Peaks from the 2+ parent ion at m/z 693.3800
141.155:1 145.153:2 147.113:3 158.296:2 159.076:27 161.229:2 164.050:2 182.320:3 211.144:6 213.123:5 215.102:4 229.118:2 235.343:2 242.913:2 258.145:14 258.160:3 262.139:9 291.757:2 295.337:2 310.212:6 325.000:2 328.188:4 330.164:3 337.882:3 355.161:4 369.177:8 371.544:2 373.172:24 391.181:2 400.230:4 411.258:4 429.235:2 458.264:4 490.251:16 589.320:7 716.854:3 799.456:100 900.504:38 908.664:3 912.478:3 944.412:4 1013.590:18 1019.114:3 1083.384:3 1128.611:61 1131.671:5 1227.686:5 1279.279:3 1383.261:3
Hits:
1. SAVDLTPIVVEDK (very high)
Formula: C61H104N14O22 | Precursor error: +0.4 ppm | Taxon: Mus musculus | Neutral mass: 1384.745 Da
Annotated peaks:
y1	147.113
b2	159.076
internal PI	211.144
internal VD	215.102
internal DL	229.118
b3	258.145
y2	262.139
internal PIV	310.212
internal VDL	328.188
internal DLT	330.164
b4-H2O	355.161
b4	373.172
y3	391.181
y7²⁺	400.230
internal TPIV	411.258
internal VDLT	429.235
y4	490.251
y5	589.320
y7	799.456
y8	900.504
y9	1013.590
y10	1128.611
y11	1227.686

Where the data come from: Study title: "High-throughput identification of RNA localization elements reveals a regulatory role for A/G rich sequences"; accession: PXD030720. Organism(s): Mus musculus. Desthiobiotinylated in vitro transcribed RNA probes on streptavidin beads incubated with differentiated CAD or N2a cell lysate; eluates TCA-precipitated, microwave-assisted trypsin digestion; nanoAcquity UPLC with Q Exactive, HCD; MaxQuant label-free. Conditions of this sample: material: RNA pull-down eluate from differentiated neuronal cell lysate; extract: desthiobiotinylated RNA affinity purification. The digesting enzyme was trypsin. The data come from Q Exactive HF. Note that fragments of known charge are reported as if singly charged.